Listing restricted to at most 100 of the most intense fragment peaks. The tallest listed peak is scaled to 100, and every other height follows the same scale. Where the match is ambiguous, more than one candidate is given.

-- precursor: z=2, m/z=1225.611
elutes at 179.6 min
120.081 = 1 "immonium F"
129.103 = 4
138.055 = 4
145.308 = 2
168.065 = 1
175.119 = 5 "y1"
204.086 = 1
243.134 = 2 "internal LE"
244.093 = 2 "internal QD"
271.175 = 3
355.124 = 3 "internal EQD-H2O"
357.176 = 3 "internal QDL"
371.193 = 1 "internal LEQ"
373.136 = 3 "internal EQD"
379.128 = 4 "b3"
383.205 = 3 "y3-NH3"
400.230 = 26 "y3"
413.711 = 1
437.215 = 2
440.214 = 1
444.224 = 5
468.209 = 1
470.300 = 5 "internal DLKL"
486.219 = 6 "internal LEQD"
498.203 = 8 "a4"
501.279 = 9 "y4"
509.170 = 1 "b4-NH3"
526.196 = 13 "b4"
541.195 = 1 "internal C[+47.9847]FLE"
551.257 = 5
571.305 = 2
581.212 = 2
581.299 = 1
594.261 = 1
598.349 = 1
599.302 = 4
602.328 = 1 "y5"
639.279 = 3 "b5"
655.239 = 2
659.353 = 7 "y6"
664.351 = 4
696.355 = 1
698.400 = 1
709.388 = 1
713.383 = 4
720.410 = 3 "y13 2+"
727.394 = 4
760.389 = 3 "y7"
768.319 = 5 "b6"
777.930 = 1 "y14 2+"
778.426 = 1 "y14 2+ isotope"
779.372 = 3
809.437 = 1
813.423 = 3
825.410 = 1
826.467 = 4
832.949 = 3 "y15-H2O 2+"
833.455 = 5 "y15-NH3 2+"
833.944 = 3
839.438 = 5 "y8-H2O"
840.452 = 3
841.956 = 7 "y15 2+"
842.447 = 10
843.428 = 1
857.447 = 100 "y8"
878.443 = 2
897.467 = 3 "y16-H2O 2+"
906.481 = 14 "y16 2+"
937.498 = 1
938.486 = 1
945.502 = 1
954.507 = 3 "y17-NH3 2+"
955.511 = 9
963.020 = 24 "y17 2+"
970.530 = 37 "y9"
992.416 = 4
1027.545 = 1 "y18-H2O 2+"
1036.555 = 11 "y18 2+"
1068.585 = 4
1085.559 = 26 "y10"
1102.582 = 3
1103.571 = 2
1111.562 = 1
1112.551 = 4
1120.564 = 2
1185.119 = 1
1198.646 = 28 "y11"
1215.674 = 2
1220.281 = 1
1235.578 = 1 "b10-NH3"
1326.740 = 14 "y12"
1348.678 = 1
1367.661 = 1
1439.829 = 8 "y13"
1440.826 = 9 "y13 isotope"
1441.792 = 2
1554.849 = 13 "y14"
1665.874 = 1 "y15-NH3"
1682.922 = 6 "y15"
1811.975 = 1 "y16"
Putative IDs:
  LNC[+47.9847]FLEQDLKLDIPTGTTPQR: 85%
Calculated mass: 2449.2159 Da | Bonds covered: 17 of 20 | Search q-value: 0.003 | Protein: Kinesin-like protein KIF11 (KIF11, P52732) | Taxon: Homo sapiens | Order taken from the database: L1-C3, P19-Q20

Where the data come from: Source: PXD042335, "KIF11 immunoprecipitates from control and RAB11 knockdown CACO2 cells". Taxonomy: Homo sapiens. Anti-KIF11 immunoprecipitation with protein G agarose; SDS-PAGE, Sypro Ruby/Coomassie staining, gel slices pooled into high and low molecular weight samples; in-gel trypsin digestion, C18 desalting; LC-MS/MS on Q Exactive HF. The sample: strain: Caco2; material: cell lysate immunoprecipitate; genotype: RAB11 knockdown; treatment: anti-KIF11 immunoprecipitation. The peptides come from proteins digested with trypsin. Fragmentation by HCD; spectra measured on Q Exactive HF.